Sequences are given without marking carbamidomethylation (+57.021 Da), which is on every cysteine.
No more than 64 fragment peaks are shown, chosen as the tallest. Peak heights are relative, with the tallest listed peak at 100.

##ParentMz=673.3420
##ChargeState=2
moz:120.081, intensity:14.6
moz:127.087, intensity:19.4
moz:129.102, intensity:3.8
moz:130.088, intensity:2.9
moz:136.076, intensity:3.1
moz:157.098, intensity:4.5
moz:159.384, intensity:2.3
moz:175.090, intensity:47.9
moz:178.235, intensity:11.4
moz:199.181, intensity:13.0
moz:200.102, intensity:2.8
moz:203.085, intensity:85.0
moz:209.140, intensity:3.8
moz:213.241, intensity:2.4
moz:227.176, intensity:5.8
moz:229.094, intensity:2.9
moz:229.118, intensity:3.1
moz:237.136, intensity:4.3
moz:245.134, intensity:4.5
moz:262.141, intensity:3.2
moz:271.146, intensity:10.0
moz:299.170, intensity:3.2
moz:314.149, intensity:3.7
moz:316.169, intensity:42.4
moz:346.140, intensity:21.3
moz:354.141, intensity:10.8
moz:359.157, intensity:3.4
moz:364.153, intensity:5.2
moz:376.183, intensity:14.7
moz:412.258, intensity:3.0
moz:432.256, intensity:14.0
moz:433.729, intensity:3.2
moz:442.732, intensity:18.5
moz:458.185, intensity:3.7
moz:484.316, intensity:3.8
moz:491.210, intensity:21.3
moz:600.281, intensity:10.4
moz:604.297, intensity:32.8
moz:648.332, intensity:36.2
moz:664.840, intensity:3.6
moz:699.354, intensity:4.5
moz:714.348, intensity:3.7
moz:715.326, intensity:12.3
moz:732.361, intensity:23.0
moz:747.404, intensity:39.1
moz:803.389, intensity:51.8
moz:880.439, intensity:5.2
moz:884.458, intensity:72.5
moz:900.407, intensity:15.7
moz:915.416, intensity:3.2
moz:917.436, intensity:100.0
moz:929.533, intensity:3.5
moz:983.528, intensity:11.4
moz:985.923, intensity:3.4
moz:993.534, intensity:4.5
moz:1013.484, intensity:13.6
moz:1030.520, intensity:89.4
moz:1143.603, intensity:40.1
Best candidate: AMILNAQLDNDK
Match probability: 99%
Matched intensity: 65%
Bonds covered: 9 of 11
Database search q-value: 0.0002
Order not shown by the fragments: A1-M2, D11-K12
Ions assigned:
262.141,y2
376.183,y3
491.210,y4
604.297,y5
732.361,y6
803.389,y7
917.436,y8
1030.520,y9
1143.603,y10
203.085,b2
316.169,b3
129.102,y1-H2O
130.088,y1-NH3
359.157,y3-NH3
714.348,y6-H2O
715.326,y6-NH3
900.407,y8-NH3
1013.484,y9-NH3
175.090,a2
664.840,precursor-NH3^2+
199.181,int. IL-CO
200.102,int. AQ
227.176,int. IL
229.118,int. LD
245.134,int. MI
299.170,int. LNA
314.149,int. NAQ
412.258,int. ILNA

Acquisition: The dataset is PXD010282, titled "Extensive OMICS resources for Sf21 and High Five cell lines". Organisms in this study: Spodoptera frugiperda and Trichoplusia ni. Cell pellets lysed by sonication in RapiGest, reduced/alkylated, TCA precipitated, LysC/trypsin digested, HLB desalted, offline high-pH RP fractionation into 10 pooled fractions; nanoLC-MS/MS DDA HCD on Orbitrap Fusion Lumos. Recorded for this sample: strain: High Five; material: cells; extract: tryptic peptides, high pH reversed-phase prefractionated; method: MaxQuant Andromeda peak list, HCD FTMS. Protease for the digest: trypsin. Peaks come from MaxQuant's processed lists, in which most multiply charged fragments are given as 1+.